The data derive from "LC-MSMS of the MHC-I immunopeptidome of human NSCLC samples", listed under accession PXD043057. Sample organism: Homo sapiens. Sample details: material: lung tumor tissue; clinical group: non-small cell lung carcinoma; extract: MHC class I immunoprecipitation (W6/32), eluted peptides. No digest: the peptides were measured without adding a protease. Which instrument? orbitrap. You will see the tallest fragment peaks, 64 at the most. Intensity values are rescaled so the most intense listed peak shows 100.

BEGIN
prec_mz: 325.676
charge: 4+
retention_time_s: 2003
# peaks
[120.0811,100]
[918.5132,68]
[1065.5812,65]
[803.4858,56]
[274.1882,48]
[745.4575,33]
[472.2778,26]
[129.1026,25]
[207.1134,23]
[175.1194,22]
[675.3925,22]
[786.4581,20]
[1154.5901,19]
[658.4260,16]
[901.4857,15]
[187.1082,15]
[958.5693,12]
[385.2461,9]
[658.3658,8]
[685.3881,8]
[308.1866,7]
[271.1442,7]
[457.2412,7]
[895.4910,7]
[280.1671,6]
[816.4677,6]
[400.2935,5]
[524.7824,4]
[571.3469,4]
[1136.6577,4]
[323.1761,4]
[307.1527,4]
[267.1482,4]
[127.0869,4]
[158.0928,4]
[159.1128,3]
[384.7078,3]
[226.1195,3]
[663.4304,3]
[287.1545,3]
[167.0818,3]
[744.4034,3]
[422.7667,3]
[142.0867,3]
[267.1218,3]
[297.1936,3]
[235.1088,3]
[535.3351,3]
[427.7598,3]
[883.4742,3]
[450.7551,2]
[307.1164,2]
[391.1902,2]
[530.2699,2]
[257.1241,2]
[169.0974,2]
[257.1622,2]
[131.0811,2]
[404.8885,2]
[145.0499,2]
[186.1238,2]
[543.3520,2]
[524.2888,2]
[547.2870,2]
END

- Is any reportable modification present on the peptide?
  Nope.

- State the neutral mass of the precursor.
  In daltons, 1298.675, from (m/z − 1.00728) × 4.

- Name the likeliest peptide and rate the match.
  SFFDKKRSER [almost certain, 99%]

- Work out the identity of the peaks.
  120.0811 (imm(F)), 918.5132 (y7), 1065.5812 (y8), 803.4858 (y6), 207.1134 (a2), 175.1194 (y1), 675.3925 (y5), 786.4581 (y6-17), 901.4857 (y7-17), 658.3658 (y5-17), 524.7824 (y8-17^2), 158.0928 (y1-17), 235.1088 (b2), 450.7551 (y7-18^2), 391.1902 (y3), 530.2699 (y4-17), 404.8885 (y9^3), 524.2888 (y8-18^2)

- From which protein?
  DNA polymerase kappa (POLK, Q9UBT6), residues 566 to 575.

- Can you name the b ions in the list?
  b2.